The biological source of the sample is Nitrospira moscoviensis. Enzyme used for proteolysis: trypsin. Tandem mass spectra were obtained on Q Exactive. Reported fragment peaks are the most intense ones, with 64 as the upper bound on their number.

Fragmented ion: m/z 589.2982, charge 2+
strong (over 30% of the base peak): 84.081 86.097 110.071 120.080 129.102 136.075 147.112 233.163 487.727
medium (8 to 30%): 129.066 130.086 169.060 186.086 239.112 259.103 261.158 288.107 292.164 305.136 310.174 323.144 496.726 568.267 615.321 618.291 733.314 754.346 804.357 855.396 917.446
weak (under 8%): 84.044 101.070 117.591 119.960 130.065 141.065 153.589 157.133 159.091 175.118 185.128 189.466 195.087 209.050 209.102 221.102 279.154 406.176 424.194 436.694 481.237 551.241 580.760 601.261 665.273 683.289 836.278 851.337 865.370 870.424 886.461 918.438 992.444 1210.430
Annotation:
* 175.118 = y1 +R
* 618.291 = y5
* 733.314 = y6 +D
* 804.357 = y7 +A
* 917.446 = y8 +I
* 261.158 = b2 +LF
* 601.261 = y5-NH3
* 233.163 = a2
* 84.044 = immonium Q-NH3
* 86.097 = immonium L/I
* 101.070 = immonium Q
* 120.080 = immonium F
First choice: LFIADQSNNR
Reliability: high
Other possibilities: none close
Molecular formula: C50H80N16O17; Theoretical neutral mass: 1176.5887 Da; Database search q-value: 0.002; Order not shown by the fragments: L1-F2, Q6-N9